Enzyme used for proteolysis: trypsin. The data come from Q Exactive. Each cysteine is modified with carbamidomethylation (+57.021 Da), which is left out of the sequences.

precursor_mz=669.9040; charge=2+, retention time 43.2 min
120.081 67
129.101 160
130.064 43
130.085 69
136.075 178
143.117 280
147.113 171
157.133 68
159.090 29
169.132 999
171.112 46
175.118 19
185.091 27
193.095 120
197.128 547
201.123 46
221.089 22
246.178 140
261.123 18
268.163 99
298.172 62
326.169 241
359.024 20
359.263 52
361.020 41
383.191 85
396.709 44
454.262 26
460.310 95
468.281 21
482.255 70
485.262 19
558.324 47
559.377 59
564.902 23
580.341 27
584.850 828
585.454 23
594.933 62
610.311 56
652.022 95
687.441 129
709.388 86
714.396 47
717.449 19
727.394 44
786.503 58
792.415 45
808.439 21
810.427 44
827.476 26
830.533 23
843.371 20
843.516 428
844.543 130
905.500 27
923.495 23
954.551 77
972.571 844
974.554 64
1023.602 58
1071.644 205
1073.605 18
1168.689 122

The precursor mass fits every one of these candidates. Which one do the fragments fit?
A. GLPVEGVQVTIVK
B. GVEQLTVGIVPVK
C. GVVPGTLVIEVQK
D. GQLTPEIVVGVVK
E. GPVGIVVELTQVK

A - GLPVEGVQVTIVK.

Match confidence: 0.99
Assignments: {"129.101": "y1-H2O", "130.085": "y1-NH3", "143.117": "a2", "147.113": "y1", "169.132": "internal PV-CO", "171.112": "b2", "197.128": "internal PV", "201.123": "internal VT", "246.178": "y2", "268.163": "b3", "326.169": "internal PVE", "359.263": "y3", "383.191": "internal PVEG", "460.310": "y4", "482.255": "internal PVEGV", "559.377": "y5", "584.850": "y11 2+", "687.441": "y6", "786.503": "y7", "843.516": "y8", "954.551": "y9-H2O", "972.571": "y9", "1071.644": "y10", "1168.689": "y11"}